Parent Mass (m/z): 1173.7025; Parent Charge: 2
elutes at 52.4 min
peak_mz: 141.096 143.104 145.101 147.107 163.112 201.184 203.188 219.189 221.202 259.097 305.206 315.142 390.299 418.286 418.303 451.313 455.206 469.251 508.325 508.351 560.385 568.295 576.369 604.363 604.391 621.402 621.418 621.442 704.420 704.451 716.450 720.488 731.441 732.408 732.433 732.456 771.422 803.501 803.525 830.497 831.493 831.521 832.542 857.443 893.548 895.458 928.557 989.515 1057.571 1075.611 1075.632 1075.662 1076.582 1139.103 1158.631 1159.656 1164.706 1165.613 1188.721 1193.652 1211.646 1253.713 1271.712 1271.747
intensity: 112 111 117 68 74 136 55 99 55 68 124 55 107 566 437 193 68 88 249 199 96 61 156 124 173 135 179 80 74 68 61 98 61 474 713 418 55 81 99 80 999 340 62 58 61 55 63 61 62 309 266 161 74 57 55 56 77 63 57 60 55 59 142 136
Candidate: [iTRAQ8plex]-LWQVPETLPEEVLGK[iTRAQ8plex]
Probability: 99%
Other contenders: -
Modified residues: an iTRAQ 8-plex tag on the N-terminus and an iTRAQ 8-plex tag on K15
Elemental formula: C95[13C]14H176N24[15N]2O30
Precursor mass error: +19.1 ppm
Matched intensity: 42%
Precursor neutral mass: 2345.390 Da
Order not fixed by the main ion series: W2-Q3, E6-T7, P9-E11, L13-G14
Fragment matches:
y1 451.313
y3 621.418
y4 720.488
y7 1075.632
y8 1188.721
b1 418.303
b3 732.433
b4 831.493
b5 928.557
b7 1158.631
b8 1271.747
y3-NH3 604.391
y5-H2O 831.521
b8-H2O 1253.713
a1 390.299
a3 704.451
internal WQ 315.142
internal PEEVL 568.295

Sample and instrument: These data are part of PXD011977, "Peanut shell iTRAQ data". In terms of species, the sample is from Arachis hypogaea. Recorded for this sample: run type: fraction series; material: shell; extract: high-pH reversed-phase peptide fraction; itraq channels: mixed treatment conditions. Digest: trypsin. Spectra from TripleTOF 5600.